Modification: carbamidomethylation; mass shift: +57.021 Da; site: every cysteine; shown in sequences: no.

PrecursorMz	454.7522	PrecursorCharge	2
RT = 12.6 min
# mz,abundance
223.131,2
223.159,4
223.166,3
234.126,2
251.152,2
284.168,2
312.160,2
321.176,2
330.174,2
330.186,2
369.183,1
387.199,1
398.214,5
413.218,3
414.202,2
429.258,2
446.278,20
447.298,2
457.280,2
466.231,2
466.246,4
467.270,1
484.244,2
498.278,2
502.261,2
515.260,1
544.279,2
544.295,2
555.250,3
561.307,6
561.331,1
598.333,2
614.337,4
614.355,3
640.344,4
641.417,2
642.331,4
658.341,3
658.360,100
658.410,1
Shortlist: {"LHPDVTAR": "near certain"}
PTMs: none | Share of listed intensity explained: 70% | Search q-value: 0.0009 | Precursor neutral mass: 907.490 Da | Order not shown by the fragments: V5-R8
Marked peaks:
223.159 a2
251.152 b2
312.160 int. PDV
398.214 y7^2
446.278 y4
484.244 int. PDVTA
544.279 y5-NH3
544.295 b5-H2O
561.307 y5
640.344 y6-H2O
658.360 y6

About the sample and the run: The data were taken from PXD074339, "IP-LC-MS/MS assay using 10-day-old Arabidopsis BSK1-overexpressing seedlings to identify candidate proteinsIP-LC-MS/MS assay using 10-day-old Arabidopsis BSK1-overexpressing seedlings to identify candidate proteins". The sample was sourced from Arabidopsis thaliana. Sample conditions: material: seedlings; time: 10 days; extract: anti-GFP immunoprecipitation. The proteins had been digested by trypsin. Spectra were acquired by CID fragmentation; the instrument was timsTOF Pro.